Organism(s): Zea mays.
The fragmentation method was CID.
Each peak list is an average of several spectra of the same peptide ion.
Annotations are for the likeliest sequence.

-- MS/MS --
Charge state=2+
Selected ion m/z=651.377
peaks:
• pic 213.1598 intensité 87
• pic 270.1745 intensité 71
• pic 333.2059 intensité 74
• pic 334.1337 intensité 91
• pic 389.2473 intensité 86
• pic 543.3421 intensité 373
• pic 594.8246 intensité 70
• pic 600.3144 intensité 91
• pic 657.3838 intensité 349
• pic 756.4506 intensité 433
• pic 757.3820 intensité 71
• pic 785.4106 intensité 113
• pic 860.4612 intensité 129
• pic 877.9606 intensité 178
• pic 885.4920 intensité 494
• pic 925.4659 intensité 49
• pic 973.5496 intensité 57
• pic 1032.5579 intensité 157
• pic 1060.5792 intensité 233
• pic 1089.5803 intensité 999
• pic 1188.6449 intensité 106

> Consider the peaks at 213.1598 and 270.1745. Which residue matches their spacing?
Taking the difference yields 57.0147, in agreement with glycine (G), residue mass 57.0215.

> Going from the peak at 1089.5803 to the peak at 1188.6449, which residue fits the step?
Subtraction gives 99.0646, which matches the residue mass of valine (V) (99.0684).

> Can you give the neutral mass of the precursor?
Evaluating 2 × (m/z − 1.00728) gives 1300.739 Da.

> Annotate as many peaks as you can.
m/z 333.2059: y3
m/z 543.3421: y5
m/z 657.3838: y6
m/z 756.4506: y7
m/z 885.4920: y8
m/z 1032.5579: y9
m/z 1089.5803: y10
m/z 1188.6449: y11
m/z 594.8246: y11^2+
m/z 213.1598: b2
m/z 270.1745: b3
m/z 334.1337: internal-GFE

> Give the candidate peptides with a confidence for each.
IVGFEVNPLSVK
Certainty: 0.99